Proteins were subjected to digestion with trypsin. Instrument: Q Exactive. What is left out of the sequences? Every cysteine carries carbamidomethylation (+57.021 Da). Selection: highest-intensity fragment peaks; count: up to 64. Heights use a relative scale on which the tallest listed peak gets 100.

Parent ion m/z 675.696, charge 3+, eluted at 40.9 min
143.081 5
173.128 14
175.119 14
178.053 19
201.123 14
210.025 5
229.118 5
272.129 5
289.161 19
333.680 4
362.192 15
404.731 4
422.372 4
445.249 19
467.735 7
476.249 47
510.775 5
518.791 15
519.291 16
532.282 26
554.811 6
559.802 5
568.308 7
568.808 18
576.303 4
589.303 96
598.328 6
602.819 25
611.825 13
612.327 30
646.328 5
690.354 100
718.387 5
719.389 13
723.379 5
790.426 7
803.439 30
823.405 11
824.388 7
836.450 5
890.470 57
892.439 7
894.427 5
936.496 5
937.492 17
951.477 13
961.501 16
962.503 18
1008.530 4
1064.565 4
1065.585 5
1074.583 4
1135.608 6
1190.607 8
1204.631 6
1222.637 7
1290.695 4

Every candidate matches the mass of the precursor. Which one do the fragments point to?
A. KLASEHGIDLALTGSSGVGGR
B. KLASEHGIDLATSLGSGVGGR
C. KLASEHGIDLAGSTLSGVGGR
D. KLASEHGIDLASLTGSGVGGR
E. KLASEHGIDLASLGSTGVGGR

D, sequence KLASEHGIDLASLTGSGVGGR.

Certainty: 0.99
Peaks accounted for:
int(SL-CO) 173.128
y1+ 175.119
int(SL) 201.123
int(ID) 229.118
y3+ 289.161
b6++ 333.680
b7++ 362.192
y5+ 445.249
b9-NH3++ 467.735
b9++ 476.249
y6+ 532.282
b11-NH3++ 559.802
b11++ 568.308
y7+ 589.303
b12-H2O++ 602.819
b12++ 611.825
y8+ 690.354
b7+ 723.379
y9+ 803.439
b8+ 836.450
y10+ 890.470
y19++ 892.439
b9+ 951.477
y11+ 961.501
y11+ isotope 962.503
b10+ 1064.565
y12+ 1074.583
b11+ 1135.608
b12-H2O+ 1204.631
b12+ 1222.637